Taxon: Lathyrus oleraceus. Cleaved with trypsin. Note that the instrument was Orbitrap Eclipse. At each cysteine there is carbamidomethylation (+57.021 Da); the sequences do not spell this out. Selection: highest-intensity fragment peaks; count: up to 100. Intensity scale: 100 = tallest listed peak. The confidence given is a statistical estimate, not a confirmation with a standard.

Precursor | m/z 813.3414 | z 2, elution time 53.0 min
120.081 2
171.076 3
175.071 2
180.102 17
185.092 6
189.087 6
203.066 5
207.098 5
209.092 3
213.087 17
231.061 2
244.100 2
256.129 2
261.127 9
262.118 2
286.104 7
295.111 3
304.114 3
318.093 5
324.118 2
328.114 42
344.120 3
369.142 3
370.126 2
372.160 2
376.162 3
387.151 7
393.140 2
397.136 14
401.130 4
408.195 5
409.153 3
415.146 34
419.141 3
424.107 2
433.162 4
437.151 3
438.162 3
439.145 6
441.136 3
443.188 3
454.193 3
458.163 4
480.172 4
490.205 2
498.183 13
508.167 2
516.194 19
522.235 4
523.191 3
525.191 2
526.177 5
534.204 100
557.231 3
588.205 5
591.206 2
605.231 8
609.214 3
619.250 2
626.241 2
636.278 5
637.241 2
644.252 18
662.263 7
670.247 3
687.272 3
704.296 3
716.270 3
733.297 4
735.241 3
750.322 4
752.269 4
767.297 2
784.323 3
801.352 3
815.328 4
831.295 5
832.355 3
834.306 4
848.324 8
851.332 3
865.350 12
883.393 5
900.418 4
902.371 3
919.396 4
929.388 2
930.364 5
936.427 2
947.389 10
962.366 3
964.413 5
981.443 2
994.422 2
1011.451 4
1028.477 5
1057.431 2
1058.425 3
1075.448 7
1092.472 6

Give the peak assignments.
534.204 -> y5; 328.114 -> internal PDD; 415.146 -> internal PDDS; 516.194 -> y5-H2O; 644.252 -> y6-H2O; 865.350 -> b7; 947.389 -> b8-NH3; 261.127 -> b2; 848.324 -> b7-NH3; 1075.448 -> b9-NH3; 662.263 -> y6; 1092.472 -> b9; 189.087 -> y2-H2O; 207.098 -> y2; 636.278 -> b5; 964.413 -> b8; 318.093 -> internal DDS; 1028.477 -> b9-CH4SO; 408.195 -> b3; 522.235 -> b4; 733.297 -> b6-NH3; 900.418 -> b8-CH4SO; 750.322 -> b6; 458.163 -> internal NNND; 419.141 -> y4-H2O; 344.120 -> internal NND; 409.153 -> internal M[+15.9949]FN; 801.352 -> b7-CH4SO; 304.114 -> y3-H2O; 443.188 -> internal NNDV; 437.151 -> y4; 376.162 -> internal FNN; 490.205 -> internal FNNN; 619.250 -> b5-NH3; 936.427 -> a8; 120.081 -> F immonium

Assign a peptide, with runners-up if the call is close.
IM[+15.9949]FNNNDVQPDDST (99%)

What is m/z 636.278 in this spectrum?
The signal at m/z 636.278 is annotated b5: the first 5 residues (IMFNN), charge 1+.